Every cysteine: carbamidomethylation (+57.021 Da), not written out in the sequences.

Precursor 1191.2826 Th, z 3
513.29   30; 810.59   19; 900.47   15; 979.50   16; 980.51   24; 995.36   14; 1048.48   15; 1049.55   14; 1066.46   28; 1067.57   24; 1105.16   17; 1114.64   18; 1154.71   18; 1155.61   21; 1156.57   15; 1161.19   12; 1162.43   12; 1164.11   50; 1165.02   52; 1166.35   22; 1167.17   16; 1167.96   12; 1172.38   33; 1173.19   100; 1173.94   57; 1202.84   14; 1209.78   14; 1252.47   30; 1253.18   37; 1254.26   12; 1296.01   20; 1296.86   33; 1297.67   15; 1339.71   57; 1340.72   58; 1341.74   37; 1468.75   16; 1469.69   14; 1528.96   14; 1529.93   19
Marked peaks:
y4: 513.29
y9: 900.47
y13: 1340.72
y14 +Q: 1468.75
y25++: 1252.47
y26++ +S: 1296.01
b26++: 1165.02
y13 isotope: 1341.74
y14 isotope: 1469.69
Top candidate: DAVPAAAAAAATSPGGGEALEVLLQPLTQ[Deamidated]DGSGAPLQR
Assignment confidence: 30%
Other contenders: DAVPAAAAAAATSPGGGEALEVLLQ[Deamidated]PLTQDGSGAPLQR - 15%; DAVPAAAAAAATSPGGGEALEVLLQPLTQDGSGAPLQR picked at isotope +1 - 10%
Measured neutral mass: 3570.826 Da

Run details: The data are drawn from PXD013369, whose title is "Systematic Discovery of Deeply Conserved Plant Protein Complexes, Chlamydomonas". organism=Chlamydomonas reinhardtii. Experimental condition: run type: fraction series; strain: UTEX 2337 (cell wall-less); material: whole cells; extract: nuclear extract (CelLytic PN kit); method: size exclusion fractionation (BioSep-SEC-s4000), Orbitrap Fusion; fraction: 14. Protein digestion was performed with trypsin. Low-resolution MS/MS; allow 0.5 m/z on fragment masses.